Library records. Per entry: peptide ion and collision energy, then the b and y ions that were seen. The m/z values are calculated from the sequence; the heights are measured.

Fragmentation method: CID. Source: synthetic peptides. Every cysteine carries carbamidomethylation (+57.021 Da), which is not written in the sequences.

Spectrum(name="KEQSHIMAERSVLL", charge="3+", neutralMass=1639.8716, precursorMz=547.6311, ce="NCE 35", mz_values=np.array([237.121, 245.186, 258.145, 294.197, 305.651, 344.254, 362.193, 386.203, 394.237, 427.713, 431.286, 459.758, 463.232, 473.235, 516.299, 527.753, 584.829, 587.388, 605.803, 610.294, 628.345, 649.320, 698.854, 716.430, 723.378, 755.396, 787.467, 854.419, 918.508, 925.456, 1031.592, 1168.651, 1210.600]), intensity_values=np.array([1, 8, 1, 1, 7, 1, 13, 1, 2, 11, 2, 1, 4, 3, 5, 5, 1, 2, 3, 29, 2, 3, 55, 7, 5, 100, 30, 1, 28, 1, 2, 1, 1]), ion=["b4²⁺", "y2", "b2", "y5²⁺", "b5²⁺", "y3", "b6²⁺", "b3", "y7²⁺", "b7²⁺", "y4", "y8²⁺", "b8²⁺", "b4", "y9²⁺", "b9²⁺", "y10²⁺", "y5", "b10²⁺", "b5", "y11²⁺", "b11²⁺", "b12²⁺", "y6", "b6", "b13²⁺", "y7", "b7", "y8", "b8", "y9", "y10", "b10"])

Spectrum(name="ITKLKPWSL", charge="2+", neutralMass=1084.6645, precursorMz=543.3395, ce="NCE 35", mz_values=np.array([215.139, 219.134, 341.237, 343.234, 372.226, 405.213, 434.276, 436.274, 456.318, 477.792, 486.797, 502.266, 584.413, 630.361, 681.466, 743.445, 867.545, 871.540, 954.577, 972.588]), intensity_values=np.array([12, 14, 1, 14, 1, 2, 8, 100, 38, 42, 66, 54, 23, 30, 2, 57, 17, 38, 6, 7]), ion=["b2", "y2", "b6²⁺", "b3", "y6²⁺", "y3", "b7²⁺", "y7²⁺", "b4", "b8²⁺", "y8²⁺", "y4", "b5", "y5", "b6", "y6", "b7", "y7", "b8", "y8"])

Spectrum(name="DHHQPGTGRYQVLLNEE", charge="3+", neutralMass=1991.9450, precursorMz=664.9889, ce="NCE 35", mz_values=np.array([253.093, 277.103, 308.135, 336.646, 387.170, 390.152, 391.146, 493.731, 504.230, 518.211, 575.263, 582.306, 615.263, 617.314, 639.292, 672.285, 688.826, 689.852, 716.383, 738.378, 745.368, 773.333, 801.910, 802.407, 830.354, 844.441, 858.932, 870.937, 923.453, 939.466, 986.455, 1007.504, 1149.518, 1163.605, 1220.627, 1277.577, 1321.675, 1376.645, 1378.696, 1475.749]), intensity_values=np.array([2, 4, 1, 1, 1, 1, 11, 2, 9, 6, 3, 4, 2, 11, 15, 1, 41, 11, 3, 4, 72, 1, 100, 100, 1, 2, 59, 2, 60, 1, 1, 1, 1, 1, 1, 1, 1, 1, 1, 1]), ion=["b2", "y2", "b5²⁺", "b6²⁺", "b7²⁺", "b3", "y3", "b9²⁺", "y4", "b4", "b10²⁺", "y9²⁺", "b5", "y5", "b11²⁺", "b6", "b12²⁺", "y12²⁺", "y6", "y13²⁺", "b13²⁺", "b7", "b14²⁺", "y14²⁺", "b8", "y7", "b15²⁺", "y15²⁺", "b16²⁺", "y16²⁺", "b9", "y8", "b10", "y9", "y10", "b11", "y11", "b12", "y12", "y13"])

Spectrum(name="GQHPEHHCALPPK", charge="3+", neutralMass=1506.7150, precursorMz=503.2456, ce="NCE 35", mz_values=np.array([147.113, 162.077, 186.087, 244.166, 263.173, 275.124, 323.146, 341.218, 343.189, 343.654, 411.718, 412.183, 420.199, 454.302, 480.248, 492.199, 525.340, 527.717, 544.769, 549.242, 584.259, 593.295, 632.786, 661.825, 681.312, 685.370, 686.300, 822.429, 823.359, 959.488, 983.390, 1054.427, 1088.531, 1167.511]), intensity_values=np.array([1, 1, 5, 5, 1, 1, 20, 23, 3, 3, 47, 47, 1, 4, 21, 24, 4, 11, 1, 6, 38, 100, 24, 74, 12, 10, 20, 2, 2, 1, 1, 1, 2, 3]), ion=["y1", "b3²⁺", "b2", "y2", "y5²⁺", "b5²⁺", "b3", "y3", "y6²⁺", "b6²⁺", "y7²⁺", "b7²⁺", "b4", "y4", "y8²⁺", "b8²⁺", "y5", "b9²⁺", "y9²⁺", "b5", "b10²⁺", "y10²⁺", "b11²⁺", "y11²⁺", "b12²⁺", "y6", "b6", "y7", "b7", "y8", "b8", "b9", "y9", "b10"])

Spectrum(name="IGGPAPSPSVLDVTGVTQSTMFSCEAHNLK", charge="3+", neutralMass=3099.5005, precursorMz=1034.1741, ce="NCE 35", mz_values=np.array([325.187, 356.193, 374.240, 396.224, 493.277, 511.299, 553.258, 580.309, 582.336, 618.779, 669.302, 677.362, 711.378, 712.818, 764.394, 827.372, 863.462, 871.409, 905.417, 955.940, 976.546, 1005.475, 1062.988, 1091.573, 1105.510, 1169.064, 1190.642, 1212.580, 1236.550, 1291.689, 1337.598, 1348.711, 1388.668, 1424.630, 1437.194, 1447.779, 1465.705, 1548.827, 1552.688, 1653.736, 1676.885, 1752.804, 1763.917, 1809.826, 1864.965, 1910.874]), intensity_values=np.array([2, 1, 23, 79, 10, 30, 11, 53, 28, 16, 13, 4, 13, 19, 10, 59, 40, 32, 31, 58, 25, 61, 57, 34, 81, 49, 29, 28, 50, 20, 34, 15, 100, 53, 25, 50, 5, 11, 21, 37, 3, 8, 2, 9, 3, 7]), ion=["b4", "y6²⁺", "y3", "b5", "b6", "y4", "y9²⁺", "b7", "y5", "y10²⁺", "y11²⁺", "b8", "y6", "y12²⁺", "b9", "y14²⁺", "b10", "y7", "y16²⁺", "y17²⁺", "b11", "y18²⁺", "y19²⁺", "b12", "y9", "y21²⁺", "b13", "y22²⁺", "y10", "b14", "y11", "b15", "y26²⁺", "y12", "y27²⁺", "b16", "y28²⁺", "b17", "y13", "y14", "b18", "y15", "b19", "y16", "b20", "y17"])

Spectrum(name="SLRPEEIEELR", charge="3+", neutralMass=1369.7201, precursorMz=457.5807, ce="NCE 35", mz_values=np.array([175.119, 179.116, 201.123, 209.126, 273.648, 288.203, 292.164, 330.190, 356.685, 357.224, 394.711, 417.246, 477.748, 507.759, 542.269, 546.288, 583.320, 585.809, 598.812, 642.351, 659.372, 712.362, 788.415, 825.446, 917.457, 954.489, 1014.510, 1083.532]), intensity_values=np.array([10, 1, 9, 1, 8, 14, 3, 32, 33, 33, 2, 39, 23, 7, 7, 100, 6, 54, 3, 2, 14, 48, 1, 10, 1, 1, 1, 1]), ion=["y1", "b3²⁺", "b2", "y3²⁺", "y4²⁺", "y2", "b5²⁺", "y5²⁺", "b6²⁺", "b3", "y6²⁺", "y3", "b8²⁺", "y8²⁺", "b9²⁺", "y4", "b5", "y9²⁺", "b10²⁺", "y10²⁺", "y5", "b6", "y6", "b7", "y7", "b8", "y8", "b9"])

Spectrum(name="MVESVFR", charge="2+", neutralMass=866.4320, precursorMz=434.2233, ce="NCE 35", mz_values=np.array([175.119, 231.116, 319.169, 322.187, 360.159, 368.703, 421.256, 447.191, 508.288, 546.259, 637.330, 693.328, 736.399]), intensity_values=np.array([1, 34, 1, 7, 9, 1, 4, 1, 18, 1, 100, 1, 12]), ion=["y1", "b2", "y5²⁺", "y2", "b3", "y6²⁺", "y3", "b4", "y4", "b5", "y5", "b6", "y6"])

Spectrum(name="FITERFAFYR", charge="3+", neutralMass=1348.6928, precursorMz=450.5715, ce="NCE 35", mz_values=np.array([169.595, 175.119, 243.129, 261.160, 278.648, 324.179, 338.182, 352.182, 362.207, 397.713, 430.232, 433.232, 485.251, 491.250, 494.754, 506.766, 545.277, 556.288, 588.298, 601.819, 647.351, 703.356, 794.420, 859.457, 865.457, 1012.525, 1089.548]), intensity_values=np.array([1, 1, 1, 8, 1, 1, 1, 1, 1, 1, 1, 2, 2, 1, 2, 1, 100, 1, 1, 4, 1, 1, 1, 1, 1, 1, 1]), ion=["y2²⁺", "y1", "y3²⁺", "b2", "y4²⁺", "b5²⁺", "y2", "y5²⁺", "b3", "b6²⁺", "y6²⁺", "b7²⁺", "y3", "b4", "y7²⁺", "b8²⁺", "y8²⁺", "y4", "b9²⁺", "y9²⁺", "b5", "y5", "b6", "y6", "b7", "b8", "y8"])

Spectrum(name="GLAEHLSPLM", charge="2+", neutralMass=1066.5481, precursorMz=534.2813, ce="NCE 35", mz_values=np.array([150.058, 171.113, 242.150, 263.142, 349.189, 354.687, 360.195, 371.193, 403.214, 447.227, 449.229, 459.756, 505.771, 508.251, 560.311, 621.336, 697.370, 708.367, 805.420, 826.413, 897.450, 918.504]), intensity_values=np.array([1, 1, 1, 2, 1, 1, 86, 1, 4, 5, 2, 35, 1, 1, 1, 5, 1, 100, 3, 1, 3, 41]), ion=["y1", "b2", "b3", "y2", "y6²⁺", "b7²⁺", "y3", "b4", "b8²⁺", "y4", "y8²⁺", "b9²⁺", "y9²⁺", "b5", "y5", "b6", "y6", "b7", "b8", "y7", "y8", "b9"])

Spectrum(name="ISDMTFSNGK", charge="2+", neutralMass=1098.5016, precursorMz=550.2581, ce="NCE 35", mz_values=np.array([201.123, 204.134, 316.150, 318.177, 327.166, 392.687, 405.209, 447.191, 450.200, 493.716, 653.325, 695.307, 782.339, 784.366, 896.382, 899.393, 953.403, 986.425]), intensity_values=np.array([17, 3, 21, 9, 1, 1, 24, 12, 3, 3, 67, 9, 3, 25, 3, 100, 9, 39]), ion=["b2", "y2", "b3", "y3", "y6²⁺", "y7²⁺", "y4", "b4", "y8²⁺", "y9²⁺", "y6", "b6", "b7", "y7", "b8", "y8", "b9", "y9"])

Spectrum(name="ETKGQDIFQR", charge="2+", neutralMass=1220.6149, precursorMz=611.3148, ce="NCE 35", mz_values=np.array([175.119, 231.098, 303.178, 330.153, 339.682, 359.193, 403.711, 416.214, 432.222, 450.246, 460.230, 496.270, 524.259, 544.273, 546.793, 563.330, 659.299, 678.357, 772.384, 806.416, 863.437, 919.452, 991.532, 1047.510]), intensity_values=np.array([3, 1, 11, 1, 1, 3, 1, 4, 1, 48, 1, 85, 1, 4, 91, 68, 14, 36, 3, 16, 100, 1, 4, 3]), ion=["y1", "b2", "y2", "b6²⁺", "y5²⁺", "b3", "y6²⁺", "b4", "y7²⁺", "y3", "b8²⁺", "y8²⁺", "b9²⁺", "b5", "y9²⁺", "y4", "b6", "y5", "b7", "y6", "y7", "b8", "y8", "b9"])

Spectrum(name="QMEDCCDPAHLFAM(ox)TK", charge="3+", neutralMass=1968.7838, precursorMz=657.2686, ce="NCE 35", mz_values=np.array([233.620, 248.160, 260.106, 307.154, 363.696, 389.149, 395.196, 432.226, 466.233, 467.744, 504.176, 516.271, 573.784, 613.301, 622.710, 664.207, 679.252, 726.385, 733.815, 791.328, 824.237, 855.850, 863.444, 912.346, 921.370, 934.482, 939.264, 1031.534, 1036.317, 1107.354, 1146.561]), intensity_values=np.array([1, 1, 1, 1, 1, 1, 2, 11, 4, 3, 6, 100, 19, 16, 7, 1, 1, 9, 44, 48, 2, 37, 3, 2, 22, 1, 4, 3, 1, 1, 1]), ion=["y4²⁺", "y2", "b2", "y5²⁺", "y6²⁺", "b3", "y3", "y7²⁺", "y4", "y8²⁺", "b4", "y9²⁺", "y10²⁺", "y5", "b10²⁺", "b5", "b11²⁺", "y6", "y12²⁺", "y13²⁺", "b6", "y14²⁺", "y7", "b15²⁺", "y15²⁺", "y8", "b7", "y9", "b8", "b9", "y10"])

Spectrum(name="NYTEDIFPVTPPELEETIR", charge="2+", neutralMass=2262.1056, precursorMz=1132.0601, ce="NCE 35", mz_values=np.array([379.161, 508.204, 518.293, 592.812, 623.231, 736.315, 760.420, 820.948, 878.462, 883.383, 980.436, 986.515, 993.507, 1079.504, 1083.568, 1180.552, 1184.616, 1277.605, 1283.684, 1380.737, 1527.805, 1640.889, 1755.916, 1874.870]), intensity_values=np.array([1, 2, 1, 4, 7, 13, 2, 3, 1, 37, 2, 2, 3, 11, 75, 10, 28, 3, 2, 100, 30, 3, 1, 1]), ion=["b3", "b4", "y4", "y10²⁺", "b5", "b6", "y6", "y14²⁺", "y15²⁺", "b7", "b8", "y8", "y17²⁺", "b9", "y9", "b10", "y10", "b11", "y11", "y12", "y13", "y14", "y15", "b16"])